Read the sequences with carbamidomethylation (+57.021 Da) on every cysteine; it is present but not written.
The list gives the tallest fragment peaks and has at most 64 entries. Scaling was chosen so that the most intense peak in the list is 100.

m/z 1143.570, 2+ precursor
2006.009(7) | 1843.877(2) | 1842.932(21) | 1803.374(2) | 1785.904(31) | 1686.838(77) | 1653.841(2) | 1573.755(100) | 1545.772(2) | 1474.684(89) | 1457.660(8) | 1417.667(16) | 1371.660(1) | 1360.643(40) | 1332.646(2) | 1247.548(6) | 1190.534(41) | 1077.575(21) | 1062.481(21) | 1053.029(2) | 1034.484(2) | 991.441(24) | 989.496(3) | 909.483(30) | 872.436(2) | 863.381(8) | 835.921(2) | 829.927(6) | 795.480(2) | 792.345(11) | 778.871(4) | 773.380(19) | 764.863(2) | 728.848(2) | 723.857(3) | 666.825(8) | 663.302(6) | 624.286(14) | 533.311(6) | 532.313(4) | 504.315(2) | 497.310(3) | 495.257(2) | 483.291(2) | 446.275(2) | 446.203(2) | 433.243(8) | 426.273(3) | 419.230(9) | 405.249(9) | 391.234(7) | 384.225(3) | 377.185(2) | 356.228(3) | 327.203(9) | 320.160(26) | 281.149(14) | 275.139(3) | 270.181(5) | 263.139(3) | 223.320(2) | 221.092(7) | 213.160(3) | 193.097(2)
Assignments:
281.149 → y2+
663.302 → b6+
792.345 → b7+
863.381 → b8+
991.441 → b9+
1062.481 → b10+
1190.534 → b11+
1247.548 → b12+
624.286 → b12++
1360.643 → b13+
1417.667 → b14+
1474.684 → b15+
1573.755 → b16+
1686.838 → b17+
1785.904 → b18+
1842.932 → b19+
1053.029 → b21++
263.139 → y2-H2O+
872.436 → y17-NH3++
1457.660 → b15-NH3+
728.848 → b15-H2O++
778.871 → b16-NH3++
1034.484 → a10+
1332.646 → a13+
193.097 → GY-CO internal
213.160 → VL internal
221.092 → GY internal
270.181 → GVL internal
320.160 → VGY internal
327.203 → LGGV internal
419.230 → VGYV internal
433.243 → LVGY internal
Peptide call: GIMSHHEAQAQGLGGVLVGYVY
Certainty: very high, 99%
Other possibilities: none in contention
Explained intensity: 79%
Cleavages seen: 16 of 21
Protein: Small ribosomal subunit protein uS8 (rps8p, A0A060HD85)
Position in protein: 109-130
Observed mass: 2285.125 Da

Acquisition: Biological source: Nitrososphaera viennensis EN76. Enzyme used for proteolysis: trypsin. The peptides were measured on Q Exactive Plus. Fragments with a clear isotope pattern were recalculated as singly charged ions.